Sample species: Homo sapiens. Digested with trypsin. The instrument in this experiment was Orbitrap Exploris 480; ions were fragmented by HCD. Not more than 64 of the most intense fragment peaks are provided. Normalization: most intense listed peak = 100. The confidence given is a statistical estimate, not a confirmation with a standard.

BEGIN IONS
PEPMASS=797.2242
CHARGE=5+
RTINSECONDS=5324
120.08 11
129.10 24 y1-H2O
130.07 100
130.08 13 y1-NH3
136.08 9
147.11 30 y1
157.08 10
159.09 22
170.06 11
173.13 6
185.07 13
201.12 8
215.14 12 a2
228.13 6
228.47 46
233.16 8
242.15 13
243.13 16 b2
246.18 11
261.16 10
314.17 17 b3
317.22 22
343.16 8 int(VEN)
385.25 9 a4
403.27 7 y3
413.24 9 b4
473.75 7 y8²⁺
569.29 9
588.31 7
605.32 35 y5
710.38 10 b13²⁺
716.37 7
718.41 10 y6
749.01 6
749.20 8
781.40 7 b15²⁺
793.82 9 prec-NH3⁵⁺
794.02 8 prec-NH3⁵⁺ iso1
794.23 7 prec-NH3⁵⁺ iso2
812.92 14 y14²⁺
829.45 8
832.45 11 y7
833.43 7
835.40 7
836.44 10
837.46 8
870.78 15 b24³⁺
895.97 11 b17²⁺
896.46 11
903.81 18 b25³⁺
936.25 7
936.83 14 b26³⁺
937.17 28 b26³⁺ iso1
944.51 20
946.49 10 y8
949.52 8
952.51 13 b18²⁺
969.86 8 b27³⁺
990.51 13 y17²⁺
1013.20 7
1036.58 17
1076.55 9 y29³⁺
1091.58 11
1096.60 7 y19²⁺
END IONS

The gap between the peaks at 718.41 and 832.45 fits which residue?
The spacing comes out at 114.04. That corresponds to asparagine (N), residue mass 114.04.

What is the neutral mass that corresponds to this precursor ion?
3981.085 Da [(m/z − 1.00728) × 5].

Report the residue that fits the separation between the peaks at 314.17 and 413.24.
Peak-to-peak difference 99.07; matches valine (V), residue mass 99.07.

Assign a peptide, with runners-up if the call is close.
LEAVVKDLIDEGHAATQLVNQLHDVVVENNLSDKQK [0.99]

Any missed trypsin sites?
The count is 2, after K6 and K34.

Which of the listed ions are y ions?
y1, y3, y5, y6, y7, y8, y14, y17, y19 and y29.